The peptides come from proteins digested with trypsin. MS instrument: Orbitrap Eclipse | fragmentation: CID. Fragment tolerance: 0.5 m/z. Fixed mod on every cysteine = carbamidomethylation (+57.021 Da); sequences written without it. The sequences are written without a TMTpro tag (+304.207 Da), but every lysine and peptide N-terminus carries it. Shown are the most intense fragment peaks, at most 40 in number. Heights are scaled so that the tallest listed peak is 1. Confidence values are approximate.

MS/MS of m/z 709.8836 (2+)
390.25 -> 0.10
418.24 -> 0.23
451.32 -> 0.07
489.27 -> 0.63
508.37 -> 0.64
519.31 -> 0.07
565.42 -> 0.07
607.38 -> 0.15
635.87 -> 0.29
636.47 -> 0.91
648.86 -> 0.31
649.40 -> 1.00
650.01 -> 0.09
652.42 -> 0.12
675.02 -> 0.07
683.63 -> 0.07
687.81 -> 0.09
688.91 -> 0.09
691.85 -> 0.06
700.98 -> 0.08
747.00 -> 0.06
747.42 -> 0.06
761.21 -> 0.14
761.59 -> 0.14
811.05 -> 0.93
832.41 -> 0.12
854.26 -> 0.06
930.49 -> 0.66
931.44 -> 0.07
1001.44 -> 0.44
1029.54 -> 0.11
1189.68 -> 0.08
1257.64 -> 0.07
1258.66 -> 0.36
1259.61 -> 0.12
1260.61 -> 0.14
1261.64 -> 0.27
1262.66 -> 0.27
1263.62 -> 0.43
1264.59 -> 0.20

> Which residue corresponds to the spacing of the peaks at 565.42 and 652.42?
A residue mass of 87.03, that of serine (S), matches the observed gap of 87.00.

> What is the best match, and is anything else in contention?
  IFSYDVTGGR [very strong, 99%]

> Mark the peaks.
mz,ion
390.25,y(4)+ or a(1)+
418.24,b(1)+
489.27,y(5)+
565.42,b(2)+
652.42,b(3)+
700.98,prec-H2O++
854.26,y(8)+
930.49,b(5)+
931.44,b(5)+ 13C
1001.44,y(9)+
1029.54,b(6)+

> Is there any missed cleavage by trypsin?
No missed sites.

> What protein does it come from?
Proteasome subunit beta (prcB, A0ABY3WNF0), residues 169 to 178.